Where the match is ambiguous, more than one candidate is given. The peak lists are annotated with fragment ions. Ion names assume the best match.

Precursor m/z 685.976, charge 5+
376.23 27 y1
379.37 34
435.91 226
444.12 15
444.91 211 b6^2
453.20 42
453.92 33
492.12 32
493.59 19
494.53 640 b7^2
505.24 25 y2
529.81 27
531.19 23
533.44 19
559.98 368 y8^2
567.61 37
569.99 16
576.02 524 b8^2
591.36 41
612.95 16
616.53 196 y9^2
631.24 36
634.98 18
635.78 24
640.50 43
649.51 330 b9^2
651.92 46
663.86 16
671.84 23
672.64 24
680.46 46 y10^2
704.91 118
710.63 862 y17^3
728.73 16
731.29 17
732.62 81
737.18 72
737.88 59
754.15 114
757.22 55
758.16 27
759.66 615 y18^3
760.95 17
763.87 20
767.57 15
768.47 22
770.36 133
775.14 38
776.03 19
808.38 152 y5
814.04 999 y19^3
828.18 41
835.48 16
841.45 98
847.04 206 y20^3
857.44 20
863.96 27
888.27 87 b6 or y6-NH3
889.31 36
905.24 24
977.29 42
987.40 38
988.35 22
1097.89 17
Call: [+229.1629]-DVPFSIVYFPLFANLNQLGRPSSEEK[+229.1629] (confidence 99%)
Bonds covered: 10 of 25; Protein match: Mitochondrial glutamate carrier 1 (Slc25a22, Q9D6M3); Location: 197-222; Protein's organism: Mus musculus; Measured neutral mass: 3424.844 Da; Stretches of unproven order: D1-I6, P10-N16, G19-P21, S22-E24

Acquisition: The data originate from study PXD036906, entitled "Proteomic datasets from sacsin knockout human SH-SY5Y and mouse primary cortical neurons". The sample material stems from Mus musculus. The digestion used trypsin. Fragmentation: CID. Low-resolution MS/MS; allow 0.5 m/z on fragment masses.